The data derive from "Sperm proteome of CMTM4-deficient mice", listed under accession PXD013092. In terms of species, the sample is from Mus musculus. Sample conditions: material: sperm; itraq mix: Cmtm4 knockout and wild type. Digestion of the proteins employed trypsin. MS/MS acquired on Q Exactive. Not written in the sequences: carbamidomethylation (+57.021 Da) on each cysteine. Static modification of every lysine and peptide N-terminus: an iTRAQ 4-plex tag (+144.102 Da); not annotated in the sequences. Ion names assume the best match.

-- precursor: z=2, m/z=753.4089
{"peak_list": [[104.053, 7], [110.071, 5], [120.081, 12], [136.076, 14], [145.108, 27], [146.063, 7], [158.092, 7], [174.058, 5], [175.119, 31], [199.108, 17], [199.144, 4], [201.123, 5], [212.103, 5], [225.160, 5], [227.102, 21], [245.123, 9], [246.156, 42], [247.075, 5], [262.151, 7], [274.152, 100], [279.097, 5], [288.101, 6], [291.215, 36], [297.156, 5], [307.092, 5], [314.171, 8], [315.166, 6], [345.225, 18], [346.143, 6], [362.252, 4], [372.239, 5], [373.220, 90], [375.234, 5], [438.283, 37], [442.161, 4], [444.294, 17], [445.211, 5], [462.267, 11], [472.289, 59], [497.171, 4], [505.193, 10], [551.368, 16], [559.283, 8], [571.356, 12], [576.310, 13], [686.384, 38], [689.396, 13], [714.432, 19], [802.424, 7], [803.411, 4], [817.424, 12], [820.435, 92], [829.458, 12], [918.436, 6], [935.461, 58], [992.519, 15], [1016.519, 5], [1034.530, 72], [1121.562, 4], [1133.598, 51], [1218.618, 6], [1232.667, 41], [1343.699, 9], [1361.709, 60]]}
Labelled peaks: {"175.119": "y1", "262.151": "y2", "375.234": "y3", "462.267": "y4", "576.310": "y5", "689.396": "y6", "820.435": "y7", "935.461": "y8", "1034.530": "y9", "1133.598": "y10", "1232.667": "y11", "274.152": "b1", "373.220": "b2", "472.289": "b3", "571.356": "b4", "686.384": "b5", "817.424": "b6", "158.092": "y1-NH3", "245.123": "y2-NH3", "559.283": "y5-NH3", "802.424": "y7-H2O", "803.411": "y7-NH3", "918.436": "y8-NH3", "1016.519": "y9-H2O", "246.156": "a1", "345.225": "a2", "444.294": "a3", "199.144": "internal-VV", "201.123": "internal-SL", "247.075": "internal-N[Deamidated]M", "297.156": "internal-LNS-H2O", "314.171": "internal-VVN[Deamidated]", "315.166": "internal-LNS", "346.143": "internal-VN[Deamidated]M", "445.211": "internal-VVN[Deamidated]M", "104.053": "imm(M)", "145.108": "intact tag"}
Suggested sequence: EVVVN[Deamidated]MLNSLSR (confidence 0.99)
Chemical formula: C61[13C]3H112N17[15N]O21S
Calculated mass: 1504.8041 Da
Mass error: -0.6 ppm
Explained intensity: 72%
Bonds covered: 11 of 11
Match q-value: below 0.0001
Protein: Sperm microtubule inner protein 6 (SPMIP6, Q2MH31)
Position in protein: 158-169
Species: Mus musculus